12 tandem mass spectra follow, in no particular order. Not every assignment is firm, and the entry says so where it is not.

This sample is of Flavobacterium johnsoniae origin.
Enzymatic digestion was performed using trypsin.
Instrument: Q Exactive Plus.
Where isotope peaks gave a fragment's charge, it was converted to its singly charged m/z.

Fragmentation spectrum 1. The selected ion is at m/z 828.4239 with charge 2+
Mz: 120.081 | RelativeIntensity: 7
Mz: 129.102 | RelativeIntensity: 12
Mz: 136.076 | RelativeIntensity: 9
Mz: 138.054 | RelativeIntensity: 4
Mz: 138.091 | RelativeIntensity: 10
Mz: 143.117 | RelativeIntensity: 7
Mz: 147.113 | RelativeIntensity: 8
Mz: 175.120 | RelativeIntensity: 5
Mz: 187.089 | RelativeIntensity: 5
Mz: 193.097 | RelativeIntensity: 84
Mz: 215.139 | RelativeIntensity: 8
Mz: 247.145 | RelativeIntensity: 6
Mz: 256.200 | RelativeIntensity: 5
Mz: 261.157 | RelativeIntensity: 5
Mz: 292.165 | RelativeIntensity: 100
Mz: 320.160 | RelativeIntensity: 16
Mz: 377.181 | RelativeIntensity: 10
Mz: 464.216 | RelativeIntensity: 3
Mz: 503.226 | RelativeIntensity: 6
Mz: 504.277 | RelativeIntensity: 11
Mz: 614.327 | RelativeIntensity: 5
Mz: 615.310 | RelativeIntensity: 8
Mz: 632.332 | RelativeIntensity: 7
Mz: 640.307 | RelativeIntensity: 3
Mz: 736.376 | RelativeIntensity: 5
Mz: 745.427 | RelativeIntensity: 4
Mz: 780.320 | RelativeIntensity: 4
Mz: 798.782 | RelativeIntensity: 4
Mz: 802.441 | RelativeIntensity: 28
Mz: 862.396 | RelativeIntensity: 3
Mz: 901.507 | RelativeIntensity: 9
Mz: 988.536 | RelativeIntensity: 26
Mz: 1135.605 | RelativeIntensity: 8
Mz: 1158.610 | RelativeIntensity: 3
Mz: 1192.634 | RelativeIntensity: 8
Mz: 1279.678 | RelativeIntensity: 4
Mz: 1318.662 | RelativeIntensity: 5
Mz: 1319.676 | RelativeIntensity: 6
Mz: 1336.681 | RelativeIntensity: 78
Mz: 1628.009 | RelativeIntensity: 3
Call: [+57.0215]-YVGSGFSVGLQGSVNK (60%)
Peak annotations: 120.081 imm. F, 129.102 y1-H2O, 136.076 imm. Y, 147.113 y1, 193.097 a1, 261.157 y2, 292.165 a2, 320.160 b2, 377.181 b3, 464.216 b4, 503.226 b5-H2O, 504.277 y5, 614.327 y6-H2O, 615.310 y6-NH3, 632.332 y6, 745.427 y7, 802.441 y8, 901.507 y9, 988.536 y10, 1135.605 y11, 1192.634 y12, 1279.678 y13, 1318.662 y14-H2O, 1319.676 y14-NH3, 1336.681 y14

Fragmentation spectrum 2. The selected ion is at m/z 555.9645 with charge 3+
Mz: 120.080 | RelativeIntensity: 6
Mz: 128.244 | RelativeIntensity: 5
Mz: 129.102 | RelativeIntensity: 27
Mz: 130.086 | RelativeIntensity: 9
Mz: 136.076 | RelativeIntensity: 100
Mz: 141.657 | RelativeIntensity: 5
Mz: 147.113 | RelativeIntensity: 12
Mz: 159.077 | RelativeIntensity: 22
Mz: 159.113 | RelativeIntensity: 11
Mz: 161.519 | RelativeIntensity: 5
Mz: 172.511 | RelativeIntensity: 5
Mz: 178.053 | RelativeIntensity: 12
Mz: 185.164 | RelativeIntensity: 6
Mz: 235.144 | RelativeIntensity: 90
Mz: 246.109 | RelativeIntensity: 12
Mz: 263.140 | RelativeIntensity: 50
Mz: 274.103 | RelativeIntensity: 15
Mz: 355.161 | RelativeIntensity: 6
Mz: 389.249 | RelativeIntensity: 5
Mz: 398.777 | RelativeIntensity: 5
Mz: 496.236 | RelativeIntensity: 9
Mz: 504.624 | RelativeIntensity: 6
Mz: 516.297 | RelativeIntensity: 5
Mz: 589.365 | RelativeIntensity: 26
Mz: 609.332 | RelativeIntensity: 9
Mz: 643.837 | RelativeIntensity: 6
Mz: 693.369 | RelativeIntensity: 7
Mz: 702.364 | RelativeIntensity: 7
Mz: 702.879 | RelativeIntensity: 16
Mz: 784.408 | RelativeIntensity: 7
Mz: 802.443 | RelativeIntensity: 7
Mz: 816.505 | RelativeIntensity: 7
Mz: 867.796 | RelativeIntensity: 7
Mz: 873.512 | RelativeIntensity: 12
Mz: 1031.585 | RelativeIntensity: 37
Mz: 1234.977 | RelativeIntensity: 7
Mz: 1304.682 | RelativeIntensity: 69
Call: VYVSE[+57.0215]GTGNITVNKK (75%)
Peak annotations: 129.102 y1-H2O, 130.086 y1-NH3, 136.076 imm. Y, 147.113 y1, 159.077 internal GT, 235.144 a2, 246.109 internal SE[+57.0215]-CO, 263.140 b2, 274.103 internal SE[+57.0215], 389.249 y3, 516.297 y10(2+), 589.365 y5, 609.332 y11(2+), 643.837 y12-H2O(2+), 693.369 y13-H2O(2+), 702.364 y13(2+), 816.505 y7, 873.512 y8, 1031.585 y10, 1304.682 y12

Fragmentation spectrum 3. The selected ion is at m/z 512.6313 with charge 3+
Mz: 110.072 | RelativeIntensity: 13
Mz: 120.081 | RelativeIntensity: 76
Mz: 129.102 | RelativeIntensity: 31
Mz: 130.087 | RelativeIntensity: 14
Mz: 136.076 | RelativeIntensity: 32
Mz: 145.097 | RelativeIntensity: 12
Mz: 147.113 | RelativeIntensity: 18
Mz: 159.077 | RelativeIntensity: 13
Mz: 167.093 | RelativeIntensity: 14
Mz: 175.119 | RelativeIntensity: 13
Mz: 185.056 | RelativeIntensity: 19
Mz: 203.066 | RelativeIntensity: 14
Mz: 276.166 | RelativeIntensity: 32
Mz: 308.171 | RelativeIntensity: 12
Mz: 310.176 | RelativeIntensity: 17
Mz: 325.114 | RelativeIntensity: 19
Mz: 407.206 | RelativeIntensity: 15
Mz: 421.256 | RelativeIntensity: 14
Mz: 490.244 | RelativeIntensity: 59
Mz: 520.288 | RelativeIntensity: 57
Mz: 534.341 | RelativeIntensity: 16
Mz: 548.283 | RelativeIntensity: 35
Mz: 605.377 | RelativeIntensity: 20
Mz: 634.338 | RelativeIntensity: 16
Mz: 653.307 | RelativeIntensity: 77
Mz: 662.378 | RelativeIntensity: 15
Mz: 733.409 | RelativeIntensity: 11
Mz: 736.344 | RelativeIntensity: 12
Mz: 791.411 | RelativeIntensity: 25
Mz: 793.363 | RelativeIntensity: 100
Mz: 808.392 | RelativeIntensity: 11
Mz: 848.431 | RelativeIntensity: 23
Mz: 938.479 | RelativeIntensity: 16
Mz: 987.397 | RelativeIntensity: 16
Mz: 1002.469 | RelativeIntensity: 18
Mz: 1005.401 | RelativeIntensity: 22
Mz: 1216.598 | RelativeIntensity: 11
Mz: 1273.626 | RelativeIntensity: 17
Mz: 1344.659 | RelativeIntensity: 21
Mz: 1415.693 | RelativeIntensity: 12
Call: [+57.0215]-HILIAPTVSESALK (45%); alternatively H[+57.0215]ILIAPTVSESALK (30%)
Localization is not certain.
Peak annotations, taking the likeliest candidate: 110.072 imm. H, 129.102 y1-H2O, 130.087 y1-NH3, 147.113 y1, 167.093 a1, 308.171 b2, 421.256 b3, 534.341 b4, 605.377 b5, 634.338 y6, 733.409 y7

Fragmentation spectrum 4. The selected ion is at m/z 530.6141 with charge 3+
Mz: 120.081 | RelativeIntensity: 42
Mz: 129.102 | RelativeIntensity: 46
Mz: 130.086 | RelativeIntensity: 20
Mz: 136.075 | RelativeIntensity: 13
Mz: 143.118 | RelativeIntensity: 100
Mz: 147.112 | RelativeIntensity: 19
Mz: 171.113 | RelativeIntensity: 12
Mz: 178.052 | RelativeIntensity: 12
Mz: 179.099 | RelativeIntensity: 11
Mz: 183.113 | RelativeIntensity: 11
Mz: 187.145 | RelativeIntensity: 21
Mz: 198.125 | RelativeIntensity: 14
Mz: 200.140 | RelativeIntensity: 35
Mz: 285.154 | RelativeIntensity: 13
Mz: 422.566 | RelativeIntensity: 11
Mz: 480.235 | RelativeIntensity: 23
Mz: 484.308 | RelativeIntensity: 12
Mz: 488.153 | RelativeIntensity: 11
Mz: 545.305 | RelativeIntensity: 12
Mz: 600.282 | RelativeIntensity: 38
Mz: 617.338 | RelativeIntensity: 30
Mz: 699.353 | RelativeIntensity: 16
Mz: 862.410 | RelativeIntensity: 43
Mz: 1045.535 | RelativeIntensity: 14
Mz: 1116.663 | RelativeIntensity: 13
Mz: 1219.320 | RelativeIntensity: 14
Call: [+57.0215]-INIFEEAVNNNKK (40%)
Peak annotations: 120.081 imm. F, 129.102 y1-H2O, 130.086 y1-NH3, 143.118 a1, 147.112 y1, 171.113 b1, 285.154 b2, 545.305 b4, 617.338 y5, 1045.535 y9

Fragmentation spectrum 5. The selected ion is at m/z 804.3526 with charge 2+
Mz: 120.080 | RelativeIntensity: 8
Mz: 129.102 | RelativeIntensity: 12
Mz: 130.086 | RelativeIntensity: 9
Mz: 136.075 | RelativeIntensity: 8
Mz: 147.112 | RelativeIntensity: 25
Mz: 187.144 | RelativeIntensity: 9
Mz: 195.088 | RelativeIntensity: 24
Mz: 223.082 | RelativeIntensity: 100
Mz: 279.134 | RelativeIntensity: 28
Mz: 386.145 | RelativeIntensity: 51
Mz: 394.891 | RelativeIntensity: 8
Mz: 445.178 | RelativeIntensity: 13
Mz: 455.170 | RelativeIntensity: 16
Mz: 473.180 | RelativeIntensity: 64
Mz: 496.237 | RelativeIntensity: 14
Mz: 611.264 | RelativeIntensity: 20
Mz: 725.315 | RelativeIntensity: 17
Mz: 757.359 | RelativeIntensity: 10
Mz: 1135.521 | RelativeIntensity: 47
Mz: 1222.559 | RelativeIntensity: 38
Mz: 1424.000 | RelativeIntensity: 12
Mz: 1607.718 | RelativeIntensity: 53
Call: [+27.9949]-GHYSPAEINDDFSK (90%)
Molecular formula: C70H98N18O26 | Calculated mass: 1606.6900 Da | Precursor error: +0.4 ppm | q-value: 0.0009
Peak annotations: 120.080 imm. F, 129.102 y1-H2O, 130.086 y1-NH3, 136.075 imm. Y, 147.112 y1, 195.088 a2, 223.082 b2, 386.145 b3, 445.178 a4, 455.170 b4-H2O, 473.180 b4, 496.237 y4, 611.264 y5, 725.315 y6, 1135.521 y10, 1222.559 y11

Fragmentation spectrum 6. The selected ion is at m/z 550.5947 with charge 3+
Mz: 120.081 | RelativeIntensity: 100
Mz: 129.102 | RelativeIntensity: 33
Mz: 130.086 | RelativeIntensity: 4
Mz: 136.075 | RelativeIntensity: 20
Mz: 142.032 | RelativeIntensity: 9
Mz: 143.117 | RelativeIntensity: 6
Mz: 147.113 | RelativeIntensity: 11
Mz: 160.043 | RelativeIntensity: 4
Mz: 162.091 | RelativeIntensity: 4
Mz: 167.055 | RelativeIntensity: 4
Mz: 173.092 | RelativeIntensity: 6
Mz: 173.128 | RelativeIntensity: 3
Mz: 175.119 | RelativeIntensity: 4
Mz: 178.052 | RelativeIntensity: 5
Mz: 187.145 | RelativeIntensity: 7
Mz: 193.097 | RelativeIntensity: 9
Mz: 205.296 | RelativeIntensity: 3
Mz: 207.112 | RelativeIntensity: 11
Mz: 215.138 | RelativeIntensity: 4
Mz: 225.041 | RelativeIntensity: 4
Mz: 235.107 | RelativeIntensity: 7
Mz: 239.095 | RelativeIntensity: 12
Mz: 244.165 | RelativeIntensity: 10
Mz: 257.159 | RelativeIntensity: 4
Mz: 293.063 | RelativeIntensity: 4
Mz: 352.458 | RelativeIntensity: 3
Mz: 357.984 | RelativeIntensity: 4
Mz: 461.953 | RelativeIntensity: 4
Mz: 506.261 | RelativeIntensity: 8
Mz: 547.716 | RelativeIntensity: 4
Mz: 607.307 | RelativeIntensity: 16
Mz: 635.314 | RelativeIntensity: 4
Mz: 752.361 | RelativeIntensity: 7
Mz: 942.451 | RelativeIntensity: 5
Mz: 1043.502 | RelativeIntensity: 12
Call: FSEDKTSTFTFS[+27.9949]PK (85%)
Molecular formula: C75H108N16O26 | Calculated mass: 1648.7621 Da | Precursor error: +0.1 ppm | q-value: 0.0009
Peak annotations: 120.081 imm. F, 129.102 y1-H2O, 130.086 y1-NH3, 147.113 y1, 207.112 a2, 235.107 b2, 244.165 y2, 506.261 y4, 607.307 y5, 942.451 y8, 1043.502 y9

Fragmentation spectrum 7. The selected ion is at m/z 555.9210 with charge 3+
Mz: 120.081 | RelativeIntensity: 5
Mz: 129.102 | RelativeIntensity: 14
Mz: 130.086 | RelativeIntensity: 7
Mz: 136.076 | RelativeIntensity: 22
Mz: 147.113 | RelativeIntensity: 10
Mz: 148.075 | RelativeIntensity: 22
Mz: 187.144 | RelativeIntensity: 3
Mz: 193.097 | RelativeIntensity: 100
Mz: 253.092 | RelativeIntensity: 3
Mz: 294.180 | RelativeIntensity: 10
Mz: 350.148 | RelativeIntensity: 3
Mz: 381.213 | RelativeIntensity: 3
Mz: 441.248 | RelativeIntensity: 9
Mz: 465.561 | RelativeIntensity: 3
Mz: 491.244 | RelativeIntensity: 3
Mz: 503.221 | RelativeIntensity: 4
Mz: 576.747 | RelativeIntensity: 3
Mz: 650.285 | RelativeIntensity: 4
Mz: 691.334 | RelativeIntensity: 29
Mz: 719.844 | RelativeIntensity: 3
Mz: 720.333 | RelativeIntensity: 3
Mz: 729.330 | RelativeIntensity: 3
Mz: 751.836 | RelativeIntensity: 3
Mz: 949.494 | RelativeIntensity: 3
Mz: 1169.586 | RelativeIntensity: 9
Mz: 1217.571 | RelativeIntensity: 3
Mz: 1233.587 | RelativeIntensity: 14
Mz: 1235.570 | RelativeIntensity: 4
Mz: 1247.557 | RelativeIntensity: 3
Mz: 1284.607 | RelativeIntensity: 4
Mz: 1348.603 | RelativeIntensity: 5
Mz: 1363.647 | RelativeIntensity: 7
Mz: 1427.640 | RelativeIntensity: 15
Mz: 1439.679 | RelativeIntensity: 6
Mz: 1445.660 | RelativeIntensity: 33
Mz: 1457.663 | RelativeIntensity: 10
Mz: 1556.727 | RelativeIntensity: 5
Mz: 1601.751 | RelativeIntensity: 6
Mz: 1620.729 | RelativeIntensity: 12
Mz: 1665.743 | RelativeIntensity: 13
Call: [+57.0215]-YPDHM[+15.9949]KQHDFFK (40%); alternatively YPDH[+57.0215]M[+15.9949]KQHDFFK (15%); alternatively YPD[+57.0215]HM[+15.9949]KQHDFFK (15%)
Localization is not certain.
Peak annotations, taking the likeliest candidate: 120.081 imm. F, 129.102 y1-H2O, 130.086 y1-NH3, 136.076 imm. Y, 147.113 y1, 193.097 a1, 253.092 internal DH, 294.180 y2, 350.148 internal PDH, 441.248 y3, 949.494 y7, 1169.586 y9-CH4SO, 1233.587 y9, 1284.607 y10-CH4SO, 1348.603 y10, 1427.640 y11-H2O, 1445.660 y11, 1665.743 p

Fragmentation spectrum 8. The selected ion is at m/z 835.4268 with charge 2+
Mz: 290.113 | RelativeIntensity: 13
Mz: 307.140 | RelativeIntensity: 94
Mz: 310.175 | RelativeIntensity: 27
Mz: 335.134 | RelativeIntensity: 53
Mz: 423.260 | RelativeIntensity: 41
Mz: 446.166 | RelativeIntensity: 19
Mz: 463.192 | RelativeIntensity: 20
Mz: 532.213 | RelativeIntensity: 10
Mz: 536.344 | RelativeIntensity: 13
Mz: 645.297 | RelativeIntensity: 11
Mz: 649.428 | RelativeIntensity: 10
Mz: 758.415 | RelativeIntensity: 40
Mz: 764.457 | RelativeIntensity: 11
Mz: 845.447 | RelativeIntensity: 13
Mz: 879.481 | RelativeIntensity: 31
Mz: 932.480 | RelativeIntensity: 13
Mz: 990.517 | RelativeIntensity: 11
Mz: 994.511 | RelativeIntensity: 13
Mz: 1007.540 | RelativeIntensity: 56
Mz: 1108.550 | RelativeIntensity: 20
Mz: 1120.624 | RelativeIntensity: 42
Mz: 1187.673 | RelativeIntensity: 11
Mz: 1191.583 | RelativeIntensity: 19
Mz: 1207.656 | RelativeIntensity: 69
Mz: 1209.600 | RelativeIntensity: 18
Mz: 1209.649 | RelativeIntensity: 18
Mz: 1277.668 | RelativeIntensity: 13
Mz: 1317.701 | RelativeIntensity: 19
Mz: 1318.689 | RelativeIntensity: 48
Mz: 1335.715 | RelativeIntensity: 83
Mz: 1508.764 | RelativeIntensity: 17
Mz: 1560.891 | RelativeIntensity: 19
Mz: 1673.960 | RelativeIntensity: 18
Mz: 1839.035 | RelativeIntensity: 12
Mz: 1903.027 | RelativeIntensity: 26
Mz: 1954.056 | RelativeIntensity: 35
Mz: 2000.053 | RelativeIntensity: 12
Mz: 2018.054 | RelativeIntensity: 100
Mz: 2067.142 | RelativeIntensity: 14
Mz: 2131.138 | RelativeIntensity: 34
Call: [+57.0215]-NYQSLQDDLILYK (60%)
Peak annotations: 307.140 a2, 310.175 y2, 335.134 b2, 423.260 y3, 446.166 b3-NH3, 463.192 b3, 532.213 b4-H2O, 536.344 y4, 645.297 b5-H2O, 649.428 y5, 764.457 y6, 879.481 y7, 990.517 y8-NH3, 1007.540 y8, 1120.624 y9, 1207.656 y10, 1317.701 y11-H2O, 1318.689 y11-NH3, 1335.715 y11

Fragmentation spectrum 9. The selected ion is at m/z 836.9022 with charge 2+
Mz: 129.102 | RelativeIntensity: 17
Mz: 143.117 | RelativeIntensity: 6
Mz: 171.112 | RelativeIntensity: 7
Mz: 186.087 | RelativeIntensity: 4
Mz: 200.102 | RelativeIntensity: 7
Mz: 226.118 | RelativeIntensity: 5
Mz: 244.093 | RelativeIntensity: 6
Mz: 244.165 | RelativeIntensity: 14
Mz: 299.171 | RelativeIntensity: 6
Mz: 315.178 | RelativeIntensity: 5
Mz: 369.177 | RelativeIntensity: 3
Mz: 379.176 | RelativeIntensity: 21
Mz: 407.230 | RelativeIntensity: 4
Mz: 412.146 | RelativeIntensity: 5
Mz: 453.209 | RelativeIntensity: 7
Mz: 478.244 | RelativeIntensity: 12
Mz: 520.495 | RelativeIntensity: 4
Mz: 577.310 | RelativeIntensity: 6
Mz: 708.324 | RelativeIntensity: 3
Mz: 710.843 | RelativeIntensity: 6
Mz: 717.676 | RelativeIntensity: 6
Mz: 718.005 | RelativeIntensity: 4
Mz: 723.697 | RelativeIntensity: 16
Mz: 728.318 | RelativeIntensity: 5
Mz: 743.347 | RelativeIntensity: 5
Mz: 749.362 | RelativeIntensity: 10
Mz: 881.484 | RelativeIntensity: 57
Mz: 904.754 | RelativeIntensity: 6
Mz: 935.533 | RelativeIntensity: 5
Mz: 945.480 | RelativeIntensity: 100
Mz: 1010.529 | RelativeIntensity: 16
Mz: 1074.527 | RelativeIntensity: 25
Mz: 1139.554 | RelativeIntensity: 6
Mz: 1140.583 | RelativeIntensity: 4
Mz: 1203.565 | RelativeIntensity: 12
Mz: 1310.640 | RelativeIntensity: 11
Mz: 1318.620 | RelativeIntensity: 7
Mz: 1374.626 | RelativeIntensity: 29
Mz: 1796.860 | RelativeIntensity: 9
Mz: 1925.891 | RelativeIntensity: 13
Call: VAQGNEEPVD[+57.0215]VVGM[+15.9949]R (90%)
Molecular formula: C68H113N21O26S | Calculated mass: 1671.7886 Da | Precursor error: +0.7 ppm | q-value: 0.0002
Peak annotations: 143.117 a2, 171.112 b2, 186.087 internal QG, 200.102 internal AQ, 244.093 internal NE, 299.171 b3, 315.178 y3-CH4SO, 369.177 internal PVD[+57.0215], 379.176 y3, 453.209 b5-NH3, 478.244 y4, 577.310 y5, 728.318 b7, 749.362 y6, 881.484 y8-CH4SO, 945.480 y8, 1010.529 y9-CH4SO, 1074.527 y9, 1203.565 y10, 1374.626 y12

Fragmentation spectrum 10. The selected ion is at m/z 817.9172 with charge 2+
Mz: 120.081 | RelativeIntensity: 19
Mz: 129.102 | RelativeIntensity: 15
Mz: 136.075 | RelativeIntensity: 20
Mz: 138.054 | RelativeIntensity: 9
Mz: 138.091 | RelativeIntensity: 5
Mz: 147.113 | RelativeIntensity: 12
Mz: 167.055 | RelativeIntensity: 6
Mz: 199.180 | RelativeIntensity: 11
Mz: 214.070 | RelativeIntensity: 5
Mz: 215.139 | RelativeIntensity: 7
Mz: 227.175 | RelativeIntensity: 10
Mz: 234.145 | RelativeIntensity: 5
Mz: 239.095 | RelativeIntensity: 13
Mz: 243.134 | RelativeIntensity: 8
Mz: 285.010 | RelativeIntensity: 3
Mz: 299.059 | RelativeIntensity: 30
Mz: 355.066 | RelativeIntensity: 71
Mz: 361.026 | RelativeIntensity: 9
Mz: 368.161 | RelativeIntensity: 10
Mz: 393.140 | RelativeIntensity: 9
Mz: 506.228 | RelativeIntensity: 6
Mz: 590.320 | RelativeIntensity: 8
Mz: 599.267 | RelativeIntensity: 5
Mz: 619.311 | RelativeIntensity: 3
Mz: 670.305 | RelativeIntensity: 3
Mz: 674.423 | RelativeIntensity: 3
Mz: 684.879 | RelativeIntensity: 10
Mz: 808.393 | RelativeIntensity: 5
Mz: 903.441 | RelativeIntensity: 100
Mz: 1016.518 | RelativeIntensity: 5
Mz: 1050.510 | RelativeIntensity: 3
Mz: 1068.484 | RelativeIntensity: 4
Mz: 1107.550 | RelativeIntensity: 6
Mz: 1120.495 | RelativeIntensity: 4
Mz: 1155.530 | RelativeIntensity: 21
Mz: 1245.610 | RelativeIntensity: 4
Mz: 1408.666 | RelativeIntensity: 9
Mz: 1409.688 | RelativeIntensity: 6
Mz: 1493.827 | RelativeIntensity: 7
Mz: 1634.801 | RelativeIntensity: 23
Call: IIYDNIPTDVE[+57.0215]ASK (65%)
Peak annotations: 129.102 y1-H2O, 136.075 imm. Y, 147.113 y1, 199.180 a2, 227.175 b2, 234.145 y2, 393.140 internal YDN, 506.228 internal IYDN, 590.320 y5, 599.267 internal PTDVE[+57.0215], 619.311 b5, 670.305 internal PTDVE[+57.0215]A, 903.441 y8, 1016.518 y9, 1245.610 y11, 1408.666 y12

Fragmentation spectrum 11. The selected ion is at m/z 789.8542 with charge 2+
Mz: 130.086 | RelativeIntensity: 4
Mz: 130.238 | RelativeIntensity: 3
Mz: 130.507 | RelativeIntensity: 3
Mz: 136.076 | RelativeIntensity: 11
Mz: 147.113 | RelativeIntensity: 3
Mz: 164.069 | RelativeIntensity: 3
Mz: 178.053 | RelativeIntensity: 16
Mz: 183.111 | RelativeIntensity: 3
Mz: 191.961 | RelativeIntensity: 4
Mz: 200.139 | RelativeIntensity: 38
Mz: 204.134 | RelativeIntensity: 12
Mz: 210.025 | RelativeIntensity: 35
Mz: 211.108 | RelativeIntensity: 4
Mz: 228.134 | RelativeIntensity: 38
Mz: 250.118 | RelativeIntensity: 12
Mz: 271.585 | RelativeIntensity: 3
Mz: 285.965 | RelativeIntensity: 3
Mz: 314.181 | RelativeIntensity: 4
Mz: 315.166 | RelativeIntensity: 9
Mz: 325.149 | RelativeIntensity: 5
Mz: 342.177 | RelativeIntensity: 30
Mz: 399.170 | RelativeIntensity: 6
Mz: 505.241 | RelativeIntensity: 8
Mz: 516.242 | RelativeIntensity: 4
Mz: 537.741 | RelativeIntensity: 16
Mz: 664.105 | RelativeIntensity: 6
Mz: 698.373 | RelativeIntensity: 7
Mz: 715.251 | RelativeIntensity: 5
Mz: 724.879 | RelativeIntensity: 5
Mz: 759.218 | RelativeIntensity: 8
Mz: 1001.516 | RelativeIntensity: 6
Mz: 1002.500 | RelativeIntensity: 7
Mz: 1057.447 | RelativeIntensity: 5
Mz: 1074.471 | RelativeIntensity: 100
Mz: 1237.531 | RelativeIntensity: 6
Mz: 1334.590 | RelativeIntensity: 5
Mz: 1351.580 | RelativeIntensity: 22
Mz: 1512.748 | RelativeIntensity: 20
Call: NINYPNDSED[+57.0215]NVK (15%); alternatively NINYPND[+57.0215]SEDNVK (15%); alternatively NINYPNDSE[+57.0215]DNVK (10%)
Localization is not certain.
Peak annotations, taking the likeliest candidate: 130.086 y1-NH3, 136.076 imm. Y, 147.113 y1, 200.139 a2, 211.108 b2-NH3, 228.134 b2, 314.181 a3, 325.149 b3-NH3, 342.177 b3, 505.241 b4, 537.741 y9(2+), 715.251 internal PNDSED[+57.0215], 1057.447 y9-NH3, 1074.471 y9, 1237.531 y10, 1351.580 y11

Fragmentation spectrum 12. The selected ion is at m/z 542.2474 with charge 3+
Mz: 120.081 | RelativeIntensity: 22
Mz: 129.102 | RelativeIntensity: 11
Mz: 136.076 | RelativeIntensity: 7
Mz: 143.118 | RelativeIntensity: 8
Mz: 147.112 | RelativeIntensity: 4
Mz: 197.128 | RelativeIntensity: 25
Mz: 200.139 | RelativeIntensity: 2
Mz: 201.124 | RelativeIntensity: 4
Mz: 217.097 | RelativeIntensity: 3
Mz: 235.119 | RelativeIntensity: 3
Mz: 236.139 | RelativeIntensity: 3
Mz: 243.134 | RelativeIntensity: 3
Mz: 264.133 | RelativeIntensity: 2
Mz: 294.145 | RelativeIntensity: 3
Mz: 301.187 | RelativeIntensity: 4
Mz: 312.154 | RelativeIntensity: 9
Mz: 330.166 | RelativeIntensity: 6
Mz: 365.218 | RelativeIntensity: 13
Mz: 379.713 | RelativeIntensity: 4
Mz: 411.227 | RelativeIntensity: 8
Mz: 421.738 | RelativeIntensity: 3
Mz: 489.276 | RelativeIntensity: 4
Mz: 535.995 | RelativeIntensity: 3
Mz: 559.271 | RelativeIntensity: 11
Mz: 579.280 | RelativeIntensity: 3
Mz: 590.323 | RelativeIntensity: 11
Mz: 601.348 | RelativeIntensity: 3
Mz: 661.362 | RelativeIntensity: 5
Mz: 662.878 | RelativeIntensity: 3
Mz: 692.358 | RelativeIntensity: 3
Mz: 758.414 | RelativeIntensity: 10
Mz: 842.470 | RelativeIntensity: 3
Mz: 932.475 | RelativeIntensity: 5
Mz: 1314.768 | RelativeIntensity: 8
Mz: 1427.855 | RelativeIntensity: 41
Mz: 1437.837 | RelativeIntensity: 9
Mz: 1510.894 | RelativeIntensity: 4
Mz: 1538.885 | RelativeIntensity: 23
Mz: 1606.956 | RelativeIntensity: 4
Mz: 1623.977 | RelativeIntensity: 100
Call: FDPHTSYFAPEE[+57.0215]K (20%); alternatively FDPHTSYFAPE[+57.0215]EK (20%)
Localization is not certain.
Peak annotations, taking the likeliest candidate: 120.081 imm. F, 129.102 y1-H2O, 136.076 imm. Y, 147.112 y1, 559.271 y4